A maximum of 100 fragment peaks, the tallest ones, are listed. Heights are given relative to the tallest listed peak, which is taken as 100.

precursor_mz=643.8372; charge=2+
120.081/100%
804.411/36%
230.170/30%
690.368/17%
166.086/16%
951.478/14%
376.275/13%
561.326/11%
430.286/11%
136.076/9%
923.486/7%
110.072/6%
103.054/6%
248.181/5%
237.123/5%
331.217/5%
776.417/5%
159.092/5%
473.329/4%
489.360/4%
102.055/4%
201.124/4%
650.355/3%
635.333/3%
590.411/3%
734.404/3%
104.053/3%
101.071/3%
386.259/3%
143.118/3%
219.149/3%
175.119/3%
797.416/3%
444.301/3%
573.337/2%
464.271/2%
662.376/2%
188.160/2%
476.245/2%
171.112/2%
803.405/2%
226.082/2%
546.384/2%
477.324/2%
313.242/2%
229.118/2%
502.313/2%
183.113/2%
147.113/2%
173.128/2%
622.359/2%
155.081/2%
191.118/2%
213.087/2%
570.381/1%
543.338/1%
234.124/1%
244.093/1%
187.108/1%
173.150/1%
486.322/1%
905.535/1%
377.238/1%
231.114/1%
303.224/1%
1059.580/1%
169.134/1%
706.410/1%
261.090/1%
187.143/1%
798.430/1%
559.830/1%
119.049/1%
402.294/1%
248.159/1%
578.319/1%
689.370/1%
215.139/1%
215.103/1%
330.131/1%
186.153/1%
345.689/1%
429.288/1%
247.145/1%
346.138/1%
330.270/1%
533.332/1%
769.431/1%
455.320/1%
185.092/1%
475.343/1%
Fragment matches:
102.055 Imm-E
104.053 Imm-M
120.081 Imm-F
143.118 int VA-CO
166.086 y(1)
171.112 int VA
219.149 int FV-CO
226.082 int EN-H2O
230.170 intact tag
231.114 int VM
237.123 y(2)
244.093 int EN
247.145 int FV
261.090 int ME
303.224 a(1)
331.217 b(1)
402.294 a(2)
430.286 b(2)
533.332 a(3)
561.326 b(3)
662.376 a(4)
690.368 b(4)
776.417 a(5)
804.411 b(5)
923.486 a(6)
951.478 b(6)
Call: (tmt)-TVMENFVAF
Certainty: 99%
Molecular formula: C57[13C]4H92N11[15N]O16S
Bond coverage: 8 of 8
Protein's organism: Bos taurus
Peptide ends: one end was not made by the enzyme

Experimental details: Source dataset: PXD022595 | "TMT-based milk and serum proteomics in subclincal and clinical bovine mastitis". Derived from Bos taurus. Proteins were digested with trypsin. The peptides were measured on Q Exactive.